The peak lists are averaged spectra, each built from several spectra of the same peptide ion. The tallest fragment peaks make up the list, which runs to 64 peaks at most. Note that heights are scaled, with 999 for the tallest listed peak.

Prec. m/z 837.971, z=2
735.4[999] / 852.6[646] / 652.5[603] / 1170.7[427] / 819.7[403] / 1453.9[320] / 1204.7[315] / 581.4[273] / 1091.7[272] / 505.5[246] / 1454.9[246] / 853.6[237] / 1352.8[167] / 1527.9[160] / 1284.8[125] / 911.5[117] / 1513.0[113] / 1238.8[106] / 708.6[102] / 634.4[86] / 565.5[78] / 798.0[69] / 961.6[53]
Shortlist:
1. [iTRAQ8plex]-SLFTVPC[Carbamidomethyl]DK[iTRAQ8plex]: 90%
Formula: C61[13C]14H123N17[15N]2O21S
Monoisotopic mass: 1673.9272 Da
Bonds covered: 3 of 8
Order taken from the database: S1-L2, T4-V5, P6-K9
Fragment ions:
  505.5 b2+
  634.4 b3-H2O+
  652.5 b3+
  708.6 y3-H2O+
  735.4 b4-H2O+
  852.6 b5+
  853.6 b5+ iso1
  1091.7 b7-H2O+
  1170.7 y7+

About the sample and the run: Source organism: Arabidopsis thaliana. Fragmentation by CID. Fragments were measured at unit resolution, so match them within 0.5 m/z.